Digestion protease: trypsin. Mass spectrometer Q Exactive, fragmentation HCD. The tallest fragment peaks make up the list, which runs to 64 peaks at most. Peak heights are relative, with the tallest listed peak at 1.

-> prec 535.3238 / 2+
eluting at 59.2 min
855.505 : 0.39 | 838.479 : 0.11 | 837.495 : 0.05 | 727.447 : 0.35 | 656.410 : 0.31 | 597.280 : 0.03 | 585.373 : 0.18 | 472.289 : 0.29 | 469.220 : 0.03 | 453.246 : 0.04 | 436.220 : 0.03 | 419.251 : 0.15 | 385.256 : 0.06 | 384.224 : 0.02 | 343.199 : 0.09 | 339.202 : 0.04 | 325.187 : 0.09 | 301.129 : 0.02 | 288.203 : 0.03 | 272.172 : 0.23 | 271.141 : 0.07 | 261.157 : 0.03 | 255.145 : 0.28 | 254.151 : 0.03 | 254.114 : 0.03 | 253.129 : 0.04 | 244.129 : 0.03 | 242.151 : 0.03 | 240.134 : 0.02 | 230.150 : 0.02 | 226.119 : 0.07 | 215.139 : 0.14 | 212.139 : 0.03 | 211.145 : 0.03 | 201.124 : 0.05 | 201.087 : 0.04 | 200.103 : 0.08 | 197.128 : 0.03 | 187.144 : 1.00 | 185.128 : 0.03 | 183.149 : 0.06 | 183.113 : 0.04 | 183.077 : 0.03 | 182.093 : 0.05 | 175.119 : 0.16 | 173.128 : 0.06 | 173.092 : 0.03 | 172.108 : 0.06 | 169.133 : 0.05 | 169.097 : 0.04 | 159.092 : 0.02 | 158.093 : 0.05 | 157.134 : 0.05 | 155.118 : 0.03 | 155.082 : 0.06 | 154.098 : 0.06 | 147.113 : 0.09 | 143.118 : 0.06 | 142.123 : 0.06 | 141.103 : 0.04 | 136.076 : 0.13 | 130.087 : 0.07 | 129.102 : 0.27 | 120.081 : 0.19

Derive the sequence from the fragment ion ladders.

The precursor ion (m/z 535.3238, charge 2+) has a neutral mass of 1068.633 Da.

From a start of water plus a proton (19.018), the y ions read from the C-terminal end:
y1 175.119: +156.101 = R
y2 272.172: +97.053 = P
y3 385.256: +113.084 = L/I
y4 472.289: +87.033 = S
y5 585.373: +113.084 = L/I
y6 656.410: +71.037 = A
y7 727.447: +71.037 = A
y8 855.505: +128.058 = Q
Last y ion to whole peptide (MH+): 214.14 = a gap, perhaps L/I + T

b ladder (N-terminus first), start = proton (1.007):
b2 215.139: +214.132 = a gap, perhaps L/I + T
b3 343.199: +128.060 = Q

Partial sequence: [214.132 Da]QAALSLPR. Leu and Ile weigh the same, so both are written L.

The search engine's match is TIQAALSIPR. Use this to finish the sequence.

214.132: TI, 214.132 by calculation
Peptide mass: 1068.629 Da (calculated).

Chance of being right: 99%
Peak identities: int AL-CO = 157.134, y1-NH3 = 158.093, int QA-CO = 172.108, int LS-CO = 173.128, y1 = 175.119, int LS-H2O = 183.113, int IP-CO = 183.149, int AL = 185.128, a2 = 187.144, b2-H2O = 197.128, int QA = 200.103, int LS = 201.124, int IP = 211.145, b2 = 215.139, int IQ = 242.151, y2-NH3 = 255.145, int QAA = 271.141, y2 = 272.172, b3-H2O = 325.187, b3 = 343.199, int IQAA = 384.224, y3 = 385.256, y8-H2O^2 = 419.251, y4 = 472.289, y5 = 585.373, y6 = 656.410, y7 = 727.447, y8-H2O = 837.495, y8-NH3 = 838.479, y8 = 855.505